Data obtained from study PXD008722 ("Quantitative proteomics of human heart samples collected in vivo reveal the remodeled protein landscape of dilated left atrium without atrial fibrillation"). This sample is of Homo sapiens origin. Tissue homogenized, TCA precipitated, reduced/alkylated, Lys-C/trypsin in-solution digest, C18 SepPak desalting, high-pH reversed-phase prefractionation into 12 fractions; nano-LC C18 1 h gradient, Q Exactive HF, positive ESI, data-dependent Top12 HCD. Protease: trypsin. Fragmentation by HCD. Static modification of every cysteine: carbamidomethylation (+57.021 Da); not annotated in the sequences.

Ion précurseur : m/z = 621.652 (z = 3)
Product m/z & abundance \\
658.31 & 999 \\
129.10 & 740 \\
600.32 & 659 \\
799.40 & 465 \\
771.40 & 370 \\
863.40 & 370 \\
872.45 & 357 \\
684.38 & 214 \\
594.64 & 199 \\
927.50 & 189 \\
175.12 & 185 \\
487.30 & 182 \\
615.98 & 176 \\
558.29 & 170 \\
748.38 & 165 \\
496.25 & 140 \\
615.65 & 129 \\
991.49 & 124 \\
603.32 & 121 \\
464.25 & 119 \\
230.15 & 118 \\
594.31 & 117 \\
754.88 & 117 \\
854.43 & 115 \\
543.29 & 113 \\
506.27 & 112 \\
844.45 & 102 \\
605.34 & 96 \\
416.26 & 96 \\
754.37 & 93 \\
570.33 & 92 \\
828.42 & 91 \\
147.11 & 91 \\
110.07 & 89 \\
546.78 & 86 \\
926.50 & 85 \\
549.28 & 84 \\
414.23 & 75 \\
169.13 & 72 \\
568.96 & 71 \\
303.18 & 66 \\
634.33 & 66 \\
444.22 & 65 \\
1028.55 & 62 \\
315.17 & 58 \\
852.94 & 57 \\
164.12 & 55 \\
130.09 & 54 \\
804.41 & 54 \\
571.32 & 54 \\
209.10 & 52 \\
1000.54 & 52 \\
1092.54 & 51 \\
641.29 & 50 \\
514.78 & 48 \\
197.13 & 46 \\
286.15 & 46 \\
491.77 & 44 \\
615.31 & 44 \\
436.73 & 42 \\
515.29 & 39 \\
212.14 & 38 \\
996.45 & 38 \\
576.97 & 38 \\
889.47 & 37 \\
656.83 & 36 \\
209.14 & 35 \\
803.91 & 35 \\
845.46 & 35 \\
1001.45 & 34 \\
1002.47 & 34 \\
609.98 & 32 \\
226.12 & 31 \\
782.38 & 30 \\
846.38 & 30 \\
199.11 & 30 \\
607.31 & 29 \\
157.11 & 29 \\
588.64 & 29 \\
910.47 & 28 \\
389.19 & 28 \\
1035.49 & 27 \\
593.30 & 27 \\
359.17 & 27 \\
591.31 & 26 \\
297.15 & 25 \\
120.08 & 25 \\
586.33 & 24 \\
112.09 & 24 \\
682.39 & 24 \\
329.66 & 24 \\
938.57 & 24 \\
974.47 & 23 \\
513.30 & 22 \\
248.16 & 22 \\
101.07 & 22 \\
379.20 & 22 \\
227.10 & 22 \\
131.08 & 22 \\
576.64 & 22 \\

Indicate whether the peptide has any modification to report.
Modified: yes (oxidation on M12).

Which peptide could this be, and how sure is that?
  RETGVDLTKDNM(+15.99)ALQR	99%

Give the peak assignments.
175.12  y1
303.18  y2
416.26  y3
487.30  y4
634.33  y5
748.38  y6
863.40  y7
991.49  y8
496.25  y8 2+
1092.54  y9
546.78  y9 2+
603.32  y10 2+
286.15  b2
444.22  b4
543.29  b5
658.31  b6
329.66  b6 2+
771.40  b7
872.45  b8
436.73  b8 2+
1000.54  b9
558.29  b10 2+
615.31  b11 2+
157.11  y1-H2O
570.33  y5-CH4SO
684.38  y6-CH4SO
799.40  y7-CH4SO
846.38  y7-NH3
927.50  y8-CH4SO
974.47  y8-NH3
464.25  y8-CH4SO 2+
1028.55  y9-CH4SO
514.78  y9-CH4SO 2+
571.32  y10-CH4SO 2+
594.31  y10-H2O 2+
641.29  b6-NH3
754.37  b7-NH3
854.43  b8-H2O
491.77  b9-H2O 2+
549.28  b10-H2O 2+
515.29  a5
844.45  a8
600.32  p-CH4SO 3+
615.65  p-H2O 3+
615.98  p-NH3 3+
212.14  internal TK-H2O
230.15  internal TK
101.07  Imm-Q
112.09  Imm-R-NH3

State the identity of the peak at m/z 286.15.
The signal at m/z 286.15 is annotated b2: the first 2 residues (RE), charge 1+.

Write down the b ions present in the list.
b2, b4, b5, b6, b7, b8, b9, b10 and b11.

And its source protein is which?
Stress-70 protein, mitochondrial (HSPA9, P38646), residues 292 to 307.

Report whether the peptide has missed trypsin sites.
It contains 2, located after R1 and K9.